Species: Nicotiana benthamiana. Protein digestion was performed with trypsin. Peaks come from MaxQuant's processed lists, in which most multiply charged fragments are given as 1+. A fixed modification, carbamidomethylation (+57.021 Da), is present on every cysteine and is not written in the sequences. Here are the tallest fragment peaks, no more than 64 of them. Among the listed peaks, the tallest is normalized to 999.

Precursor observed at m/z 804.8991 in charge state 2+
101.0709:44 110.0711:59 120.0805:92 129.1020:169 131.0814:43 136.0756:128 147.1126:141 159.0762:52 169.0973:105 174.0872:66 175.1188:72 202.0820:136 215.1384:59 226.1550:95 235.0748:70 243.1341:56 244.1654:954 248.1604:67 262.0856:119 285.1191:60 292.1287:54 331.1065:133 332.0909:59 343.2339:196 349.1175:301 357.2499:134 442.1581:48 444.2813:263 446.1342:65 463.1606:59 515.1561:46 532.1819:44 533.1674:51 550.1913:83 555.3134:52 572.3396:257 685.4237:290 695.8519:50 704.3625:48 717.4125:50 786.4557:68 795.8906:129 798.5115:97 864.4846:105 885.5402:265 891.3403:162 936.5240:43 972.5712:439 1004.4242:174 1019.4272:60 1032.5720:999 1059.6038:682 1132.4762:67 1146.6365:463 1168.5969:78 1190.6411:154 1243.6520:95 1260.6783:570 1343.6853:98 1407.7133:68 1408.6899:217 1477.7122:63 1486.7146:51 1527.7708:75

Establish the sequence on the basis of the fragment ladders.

Converting the precursor at m/z 804.8991 (2+) to neutral mass gives 1607.784 Da.

y ions, from the C-terminus, starting at water plus a proton (19.018):
y1 147.1126: +128.0948 = K
y2 244.1654: +97.0528 = P
y3 357.2499: +113.0845 = L/I
y4 444.2813: +87.0314 = S
y5 572.3396: +128.0583 = Q
y6 685.4237: +113.0841 = L/I
y7 798.5115: +113.0878 = L/I
y8 885.5402: +87.0287 = S
y9 972.5712: +87.0310 = S
y10 1059.6038: +87.0326 = S
y11 1146.6365: +87.0327 = S
y12 1260.6783: +114.0418 = N
y13 1407.7133: +147.0350 = M(+15.99)
Beyond the last y ion, up to the whole peptide (MH+): 201.08 = possibly N + S (order not shown)

We read the b series from the N-terminus, starting from a proton (1.007):
b2 202.0820: +201.0747 = possibly N + S (order not shown)
b3 349.1175: +147.0355 = M(+15.99)
b4 463.1606: +114.0431 = N
b5 550.1913: +87.0307 = S

Reading, N- to C-terminus: (201.0747 Da)M[Oxidation]NSSSSLLQSLPK (unresolved stretches are given as masses). L = Leu or Ile.

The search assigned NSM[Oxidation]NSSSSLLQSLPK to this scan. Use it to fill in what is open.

201.0747 Da is NS, whose residues add up to 201.075.
Whole peptide: calculated 1607.782 Da, measured 1607.784.

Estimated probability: 0.99
What each peak is: 101.0709 immonium Q; 129.1020 y1-H2O; 147.1126 y1; 174.0872 a2; 202.0820 b2; 226.1550 y2-H2O; 235.0748 int(SM[Oxidation]); 244.1654 y2; 262.0856 int(M[Oxidation]N); 285.1191 b3-CH4SO; 331.1065 b3-H2O; 332.0909 b3-NH3; 349.1175 b3; 357.2499 y3; 444.2813 y4; 446.1342 b4-NH3; 463.1606 b4; 532.1819 b5-H2O; 533.1674 b5-NH3; 550.1913 b5; 555.3134 y5-NH3; 572.3396 y5; 685.4237 y6; 695.8519 y13-NH3++; 704.3625 y13++; 795.8906 precursor-H2O++; 798.5115 y7; 885.5402 y8; 972.5712 y9; 1059.6038 y10; 1146.6365 y11; 1243.6520 y12-NH3; 1260.6783 y12; 1407.7133 y13; 1477.7122 y14-NH3